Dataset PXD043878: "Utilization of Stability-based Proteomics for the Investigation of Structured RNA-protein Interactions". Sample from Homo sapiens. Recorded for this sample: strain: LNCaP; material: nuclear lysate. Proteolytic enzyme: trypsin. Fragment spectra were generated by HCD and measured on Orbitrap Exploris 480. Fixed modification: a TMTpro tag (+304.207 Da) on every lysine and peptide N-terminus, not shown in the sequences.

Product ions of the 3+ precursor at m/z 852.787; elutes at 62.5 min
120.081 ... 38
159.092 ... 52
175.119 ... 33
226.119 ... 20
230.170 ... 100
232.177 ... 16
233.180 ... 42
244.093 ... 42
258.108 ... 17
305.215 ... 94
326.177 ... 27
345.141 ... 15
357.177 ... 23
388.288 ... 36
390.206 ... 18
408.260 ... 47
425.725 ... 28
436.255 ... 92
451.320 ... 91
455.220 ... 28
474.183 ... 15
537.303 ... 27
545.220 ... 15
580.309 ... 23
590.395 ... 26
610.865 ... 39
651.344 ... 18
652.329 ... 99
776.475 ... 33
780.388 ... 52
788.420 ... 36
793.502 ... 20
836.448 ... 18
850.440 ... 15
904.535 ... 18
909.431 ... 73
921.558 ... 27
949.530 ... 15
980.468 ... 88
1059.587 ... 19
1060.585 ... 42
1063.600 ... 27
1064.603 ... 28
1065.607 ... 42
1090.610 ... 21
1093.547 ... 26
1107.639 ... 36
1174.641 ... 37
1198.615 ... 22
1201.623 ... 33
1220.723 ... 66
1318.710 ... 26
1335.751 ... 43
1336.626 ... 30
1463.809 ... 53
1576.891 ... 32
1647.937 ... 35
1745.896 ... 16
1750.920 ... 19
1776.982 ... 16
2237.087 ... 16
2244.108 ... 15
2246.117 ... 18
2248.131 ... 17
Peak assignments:
m/z 451.320: y1
m/z 793.502: y3
m/z 921.558: y4
m/z 1107.639: y5
m/z 1220.723: y6
m/z 610.865: y6++
m/z 1335.751: y7
m/z 1463.809: y8
m/z 1576.891: y9
m/z 1647.937: y10
m/z 1776.982: y11
m/z 436.255: b1
m/z 537.303: b2
m/z 652.329: b3
m/z 780.388: b4
m/z 909.431: b5
m/z 980.468: b6
m/z 1093.547: b7
m/z 1336.626: b9
m/z 590.395: y2-NH3
m/z 776.475: y3-NH3
m/z 904.535: y4-NH3
m/z 1090.610: y5-NH3
m/z 408.260: a1
m/z 244.093: DQ internal
m/z 258.108: QE internal
m/z 345.141: TDQ internal
m/z 357.177: IQD internal
m/z 474.183: TDQE internal
m/z 159.092: immonium W
m/z 305.215: whole tag
Hits:
1. MTDQEAIQDLWQWRK 99%
Modifications: only the fixed ones; Elemental formula: C102[13C]14H180N26[15N]4O32S; Calculated monoisotopic mass: 2555.3452 Da; Intensity explained: 60%; Protein match: Nucleophosmin (NPM1, P06748); Protein positions: 278-292; Precursor neutral mass: 2555.339 Da; Order taken from the database: W13-R14